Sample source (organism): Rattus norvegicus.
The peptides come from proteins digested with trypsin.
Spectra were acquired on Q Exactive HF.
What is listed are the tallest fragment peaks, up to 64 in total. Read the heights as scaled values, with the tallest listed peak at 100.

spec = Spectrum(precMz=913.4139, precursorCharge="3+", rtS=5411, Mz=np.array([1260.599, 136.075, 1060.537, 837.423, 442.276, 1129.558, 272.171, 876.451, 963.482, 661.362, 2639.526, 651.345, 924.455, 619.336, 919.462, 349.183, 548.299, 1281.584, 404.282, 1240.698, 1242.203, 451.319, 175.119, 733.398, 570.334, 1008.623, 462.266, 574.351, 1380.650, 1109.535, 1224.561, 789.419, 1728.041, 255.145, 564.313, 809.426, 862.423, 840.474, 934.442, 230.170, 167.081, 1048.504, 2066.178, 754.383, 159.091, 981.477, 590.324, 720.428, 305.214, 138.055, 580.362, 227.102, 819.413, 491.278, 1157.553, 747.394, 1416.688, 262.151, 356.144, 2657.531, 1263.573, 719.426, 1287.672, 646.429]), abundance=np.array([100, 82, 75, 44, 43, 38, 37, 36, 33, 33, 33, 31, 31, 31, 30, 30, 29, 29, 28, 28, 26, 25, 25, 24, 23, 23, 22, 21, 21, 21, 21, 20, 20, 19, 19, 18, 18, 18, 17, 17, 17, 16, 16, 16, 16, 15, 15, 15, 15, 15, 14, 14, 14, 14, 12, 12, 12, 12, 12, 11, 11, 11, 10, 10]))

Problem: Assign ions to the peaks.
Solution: y1 +R (175.119); y2 +S (262.151); y3 +S (349.183); y4 +L (462.266); y5 +Q (590.324); y6 +A (661.362); y7 +Q (789.419); y8 +S (876.451); y9 +S (963.482); y10 +P (1060.537); b1 +[TMTpro]-V (404.282); b2 +C[Carbamidomethyl] (564.313); b3 +S (651.345); b4 +W (837.423); b5 +S (924.455); b6 +G (981.477); b7 +Q (1109.535); b8 +D (1224.561); b9 +G (1281.584); b10 +V (1380.650); y11-98 (1129.558); y12-98 (1260.599); y14-98 (1416.688); b4-18 (819.413); b9-18 (1263.573); a4 (809.426); imm(W) (159.091); cleaved tag (305.214)

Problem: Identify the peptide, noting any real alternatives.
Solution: [TMTpro]-VC[Carbamidomethyl]SWSGQDGVMS[Phospho]PSSQAQLSSR (confidence 0.99)

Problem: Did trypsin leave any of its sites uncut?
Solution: None present.